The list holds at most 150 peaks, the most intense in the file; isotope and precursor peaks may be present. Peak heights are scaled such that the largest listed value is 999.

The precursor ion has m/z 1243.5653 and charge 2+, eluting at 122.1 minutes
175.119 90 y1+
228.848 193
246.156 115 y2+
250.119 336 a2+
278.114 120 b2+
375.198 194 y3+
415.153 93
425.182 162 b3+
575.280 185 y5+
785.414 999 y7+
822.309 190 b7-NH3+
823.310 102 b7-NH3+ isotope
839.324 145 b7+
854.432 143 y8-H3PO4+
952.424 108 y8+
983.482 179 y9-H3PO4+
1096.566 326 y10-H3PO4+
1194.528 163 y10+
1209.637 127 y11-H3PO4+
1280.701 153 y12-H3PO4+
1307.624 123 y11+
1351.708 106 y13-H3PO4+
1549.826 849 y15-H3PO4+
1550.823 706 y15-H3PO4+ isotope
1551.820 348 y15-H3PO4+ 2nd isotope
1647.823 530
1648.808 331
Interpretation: NYFNDNAPTAALLES[+79.9663]PIAEEAR
Certainty: high, 99%
Elemental formula: C105H161N28O40P
Bond coverage: 11 of 21
Protein: Reticulon-like protein (ret-1, G5EDI2)
Protein positions: 2817-2838
Precursor neutral mass: 2485.116 Da
Order not fixed by the main ion series: N1-Y2, N4-A7, P8-A11, L13-E14, P16-I17, A18-E19

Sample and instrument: The sample analysed here came from Caenorhabditis elegans. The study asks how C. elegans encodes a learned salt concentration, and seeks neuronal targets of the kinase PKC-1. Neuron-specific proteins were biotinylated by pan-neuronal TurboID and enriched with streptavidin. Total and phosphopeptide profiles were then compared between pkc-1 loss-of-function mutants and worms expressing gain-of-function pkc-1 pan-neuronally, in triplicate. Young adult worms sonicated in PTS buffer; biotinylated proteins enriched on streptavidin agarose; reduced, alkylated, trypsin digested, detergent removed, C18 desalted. Recorded for this sample: material: whole animals, neuronal proteins labelled by TurboID; genotype: pan-neuronal pkc-1(A160E) gain of function; pan-neuronal TurboID; time: young adult; extract: streptavidin-enriched proteins, phosphopeptides. The proteins underwent trypsin digestion. The instrument in this experiment was Q Exactive HF; ions were fragmented by HCD.